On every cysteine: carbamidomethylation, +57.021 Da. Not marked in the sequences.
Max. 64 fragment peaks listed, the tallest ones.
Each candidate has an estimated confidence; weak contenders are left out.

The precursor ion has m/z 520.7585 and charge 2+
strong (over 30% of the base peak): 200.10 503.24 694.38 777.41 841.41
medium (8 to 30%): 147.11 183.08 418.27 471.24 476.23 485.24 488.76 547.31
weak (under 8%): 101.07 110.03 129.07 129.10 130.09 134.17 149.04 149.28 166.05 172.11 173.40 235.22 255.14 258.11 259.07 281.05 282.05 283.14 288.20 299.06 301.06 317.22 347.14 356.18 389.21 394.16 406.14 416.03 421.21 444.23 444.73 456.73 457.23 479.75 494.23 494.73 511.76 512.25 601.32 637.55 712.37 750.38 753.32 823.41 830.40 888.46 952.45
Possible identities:
1) AQM[Oxidation]FETGIK | 99%
Modifications: oxidation on M3
Theoretical neutral mass: 1039.5008 Da
Cleavages seen: 7 of 8
Species: Ferrimicrobium acidiphilum
Neutral mass: 1039.502 Da
Explained peaks:
imm. Q: 101.07
y1-H2O: 129.10
y1-NH3: 130.09
y1: 147.11
a2: 172.11
b2-NH3: 183.08
b2: 200.10
b3-CH4SO: 283.14
y3: 317.22
b3: 347.14
y7-CH4SO²⁺: 389.21
y4: 418.27
y7²⁺: 421.21
y8-H2O²⁺: 476.23
y8²⁺: 485.24
prec-CH4SO²⁺: 488.76
prec-H2O²⁺: 511.76
prec-NH3²⁺: 512.25
y5: 547.31
y6: 694.38
y7-CH4SO: 777.41
y7: 841.41
y8-NH3: 952.45

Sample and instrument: Species: Ferrimicrobium acidiphilum DSM 19497. Sample conditions: strain: DSM 19497; material: cells. Digest: trypsin. The mass spectrometer used was Orbitrap Fusion, with HCD as the fragmentation method.